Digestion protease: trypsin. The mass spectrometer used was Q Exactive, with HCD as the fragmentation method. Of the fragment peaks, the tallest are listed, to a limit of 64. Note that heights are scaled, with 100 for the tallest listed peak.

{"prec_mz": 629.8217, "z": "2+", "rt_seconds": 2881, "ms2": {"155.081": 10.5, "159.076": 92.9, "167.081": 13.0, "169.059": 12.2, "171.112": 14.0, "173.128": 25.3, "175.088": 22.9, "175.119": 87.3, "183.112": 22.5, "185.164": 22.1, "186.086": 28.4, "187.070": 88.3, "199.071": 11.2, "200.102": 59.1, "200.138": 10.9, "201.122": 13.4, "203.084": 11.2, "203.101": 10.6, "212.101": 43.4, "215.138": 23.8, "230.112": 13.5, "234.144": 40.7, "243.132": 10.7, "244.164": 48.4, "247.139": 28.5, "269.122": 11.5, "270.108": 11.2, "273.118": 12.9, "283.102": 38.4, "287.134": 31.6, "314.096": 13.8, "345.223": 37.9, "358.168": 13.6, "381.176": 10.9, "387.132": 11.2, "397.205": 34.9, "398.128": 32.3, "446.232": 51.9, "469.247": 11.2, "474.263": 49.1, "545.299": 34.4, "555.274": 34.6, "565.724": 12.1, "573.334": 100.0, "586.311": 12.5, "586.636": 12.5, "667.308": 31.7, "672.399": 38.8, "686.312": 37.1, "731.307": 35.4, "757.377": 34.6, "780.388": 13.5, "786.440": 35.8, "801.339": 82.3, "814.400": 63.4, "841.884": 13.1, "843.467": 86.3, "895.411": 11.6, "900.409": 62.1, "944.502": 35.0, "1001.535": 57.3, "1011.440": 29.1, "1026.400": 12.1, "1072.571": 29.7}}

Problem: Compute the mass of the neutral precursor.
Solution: From (m/z − 1.00728) × 2 we get 1257.629 Da.

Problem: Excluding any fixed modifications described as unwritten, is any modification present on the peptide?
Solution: Negative.

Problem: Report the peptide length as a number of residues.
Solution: 13 residues.

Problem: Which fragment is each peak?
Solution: 175.119 is y1 +R; 345.223 is y3 +AV; 474.263 is y4 +E; 573.334 is y5 +V; 672.399 is y6 +V; 786.440 is y7 +N; 843.467 is y8 +G; 944.502 is y9 +T; 1001.535 is y10 +G; 1072.571 is y11 +A; 187.070 is b2 +GE; 686.312 is b8; 169.059 is b2-H2O; 159.076 is a2; 230.112 is a3; 273.118 is TGN internal; 287.134 is AGTG internal

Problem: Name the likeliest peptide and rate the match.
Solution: GEAGTGNVVEAVR (firm)

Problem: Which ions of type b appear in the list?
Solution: b2 and b8.

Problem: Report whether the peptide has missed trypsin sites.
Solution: No, none.

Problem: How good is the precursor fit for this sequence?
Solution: Expected m/z 629.8229; deviation -2.0 ppm.

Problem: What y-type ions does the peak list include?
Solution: y1, y3, y4, y5, y6, y7, y8, y9, y10 and y11.